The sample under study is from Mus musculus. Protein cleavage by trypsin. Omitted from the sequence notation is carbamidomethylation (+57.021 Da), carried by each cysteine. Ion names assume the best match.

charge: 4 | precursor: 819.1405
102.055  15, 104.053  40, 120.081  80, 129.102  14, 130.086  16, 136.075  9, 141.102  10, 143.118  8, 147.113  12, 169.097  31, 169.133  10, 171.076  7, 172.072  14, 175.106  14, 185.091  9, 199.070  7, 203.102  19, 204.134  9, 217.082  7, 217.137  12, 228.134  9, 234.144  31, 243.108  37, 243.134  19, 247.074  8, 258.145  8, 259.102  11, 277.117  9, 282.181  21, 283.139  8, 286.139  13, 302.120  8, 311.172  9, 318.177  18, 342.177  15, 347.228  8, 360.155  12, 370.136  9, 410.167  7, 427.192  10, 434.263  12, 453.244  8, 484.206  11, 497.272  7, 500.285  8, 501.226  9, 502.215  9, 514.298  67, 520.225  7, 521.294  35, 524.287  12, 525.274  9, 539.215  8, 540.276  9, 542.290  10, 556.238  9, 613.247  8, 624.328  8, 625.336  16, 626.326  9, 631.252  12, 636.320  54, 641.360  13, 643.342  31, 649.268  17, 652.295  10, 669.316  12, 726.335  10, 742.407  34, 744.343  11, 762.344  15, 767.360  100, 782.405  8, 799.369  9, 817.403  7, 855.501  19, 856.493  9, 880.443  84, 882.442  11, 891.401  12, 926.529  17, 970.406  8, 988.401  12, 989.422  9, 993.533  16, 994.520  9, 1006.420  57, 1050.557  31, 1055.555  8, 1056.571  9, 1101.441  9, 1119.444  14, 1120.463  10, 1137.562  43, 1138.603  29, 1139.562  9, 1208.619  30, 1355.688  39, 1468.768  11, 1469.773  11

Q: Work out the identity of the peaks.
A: {"y1": 147.113, "y2": 234.144, "y3": 347.228, "y4": 434.263, "y5": 521.294, "y6": 636.320, "y7": 767.360, "y8": 880.443, "y9": 993.533, "y9++": 497.272, "y10": 1050.557, "y12": 1208.619, "y13": 1355.688, "y14": 1468.768, "b2": 203.102, "b5": 520.225, "b6": 649.268, "b7": 762.344, "b8": 891.401, "b9": 1006.420, "y1-H2O": 129.102, "y1-NH3": 130.086, "b2-H2O": 185.091, "b3-H2O": 286.139, "b5-H2O": 502.215, "b6-H2O": 631.252, "b7-H2O": 744.343, "b9-H2O": 988.401, "b10-H2O": 1119.444, "a2": 175.106, "internal PA-CO": 141.102, "internal PA": 169.097, "internal GN": 172.072, "internal SE-H2O": 199.070, "internal SE": 217.082, "internal EL": 243.134, "internal DM": 247.074, "internal SGI": 258.145, "internal SGN": 259.102, "internal PAI": 282.181, "internal NPA": 283.139, "internal PAIFA": 500.285, "imm(E)": 102.055, "imm(M)": 104.053, "imm(F)": 120.081, "y14 M+1": 1469.773}

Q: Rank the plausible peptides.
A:
* TTTSEELEDMLESGNPAIFASGIIMDSSISK - 99%

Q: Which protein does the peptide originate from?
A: Syntaxin-1A (Stx1a, O35526), residues 159 to 189.

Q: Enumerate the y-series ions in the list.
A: y1, y2, y3, y4, y5, y6, y7, y8, y9, y10, y12, y13 and y14.